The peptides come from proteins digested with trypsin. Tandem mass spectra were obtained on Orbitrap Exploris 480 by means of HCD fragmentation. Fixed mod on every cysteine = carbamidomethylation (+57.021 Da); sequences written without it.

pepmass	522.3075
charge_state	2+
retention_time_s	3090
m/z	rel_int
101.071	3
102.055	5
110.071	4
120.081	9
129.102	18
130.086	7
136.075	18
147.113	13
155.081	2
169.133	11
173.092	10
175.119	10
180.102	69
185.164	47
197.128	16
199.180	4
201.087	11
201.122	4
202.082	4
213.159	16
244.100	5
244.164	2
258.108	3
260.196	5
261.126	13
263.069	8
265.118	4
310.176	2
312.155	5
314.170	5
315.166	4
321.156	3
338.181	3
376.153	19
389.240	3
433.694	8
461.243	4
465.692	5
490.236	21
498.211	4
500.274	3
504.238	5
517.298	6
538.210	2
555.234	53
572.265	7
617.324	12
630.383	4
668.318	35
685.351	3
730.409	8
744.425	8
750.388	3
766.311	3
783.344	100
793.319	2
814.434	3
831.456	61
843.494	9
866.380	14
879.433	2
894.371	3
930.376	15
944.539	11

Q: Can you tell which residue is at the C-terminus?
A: K = lysine.

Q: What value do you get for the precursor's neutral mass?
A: That works out to 1042.600 Da: (m/z − 1.00728) × 2.

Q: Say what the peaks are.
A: 147.11 (y1+); 260.20 (y2+); 389.24 (y3+); 517.30 (y4+); 630.38 (y5+); 744.43 (y6+); 831.46 (y7+); 944.54 (y8+); 213.16 (b2+); 129.10 (y1-H2O+); 130.09 (y1-NH3+); 500.27 (y4-NH3+); 814.43 (y7-NH3+); 185.16 (a2+); 315.17 (internal-LSN); 101.07 (immonium Q); 102.06 (immonium E)

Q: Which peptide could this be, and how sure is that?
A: VLSNIQEIK (high, 99%)
Another precursor seems to contribute: LM[Oxidation]DIGCYR/2 at m/z 522.24, with 175.12 (y1+); 261.13 (b2+); 338.18 (y2+); 376.15 (b3+); 498.21 (y3+); 555.23 (y4+); 668.32 (y5+); 783.34 (y6+); 930.38 (y7+)